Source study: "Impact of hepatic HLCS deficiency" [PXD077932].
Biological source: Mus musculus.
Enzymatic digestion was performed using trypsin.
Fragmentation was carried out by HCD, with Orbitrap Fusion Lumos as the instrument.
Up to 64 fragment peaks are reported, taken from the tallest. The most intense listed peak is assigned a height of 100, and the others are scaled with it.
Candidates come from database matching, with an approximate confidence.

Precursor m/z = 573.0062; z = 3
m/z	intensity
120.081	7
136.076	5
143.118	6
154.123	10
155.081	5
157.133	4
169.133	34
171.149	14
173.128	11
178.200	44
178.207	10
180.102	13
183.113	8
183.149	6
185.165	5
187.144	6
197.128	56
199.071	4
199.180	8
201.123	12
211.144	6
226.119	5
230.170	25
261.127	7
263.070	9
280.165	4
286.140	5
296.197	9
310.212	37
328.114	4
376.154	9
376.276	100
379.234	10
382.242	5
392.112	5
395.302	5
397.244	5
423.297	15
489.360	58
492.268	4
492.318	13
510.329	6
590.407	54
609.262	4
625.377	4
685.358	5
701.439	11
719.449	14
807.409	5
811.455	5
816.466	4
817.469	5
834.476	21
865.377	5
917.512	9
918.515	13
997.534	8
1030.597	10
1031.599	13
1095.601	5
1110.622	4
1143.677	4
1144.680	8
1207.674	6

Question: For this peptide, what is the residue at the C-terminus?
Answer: Lysine (K)

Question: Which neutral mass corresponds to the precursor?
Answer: 1715.997 Da, which is the difference m/z − 1.00728 multiplied by 3.

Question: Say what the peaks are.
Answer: 376.276: y1 | 489.360: y2 | 590.407: y3 | 719.449: y4 | 834.476: y5 | 1207.674: y8 | 201.123: b2 | 510.329: b5 | 701.439: y4-H2O | 816.466: y5-H2O | 917.512: y6-CH4SO | 1030.597: y7-CH4SO | 1143.677: y8-CH4SO | 183.113: b2-H2O | 296.197: b3-H2O | 492.318: b5-H2O | 173.128: a2 | 310.212: int LPV | 376.154: int LM(+15.99)D | 392.112: int M(+15.99)DE | 397.244: int SLPV | 423.297: int LPVI | 685.358: int PVILM(+15.99)D | 230.170: whole tag | 817.469: y5-H2O 13C | 1031.599: y7-CH4SO 13C

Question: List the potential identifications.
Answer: ISLPVILM(+15.99)DETLK(+229.16) [99%]

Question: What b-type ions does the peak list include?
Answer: b2 and b5.

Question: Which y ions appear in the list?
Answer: y1, y2, y3, y4, y5 and y8.

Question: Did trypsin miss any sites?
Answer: None.

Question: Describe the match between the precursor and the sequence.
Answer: +1.3 ppm, based on a calculated m/z of 573.0055.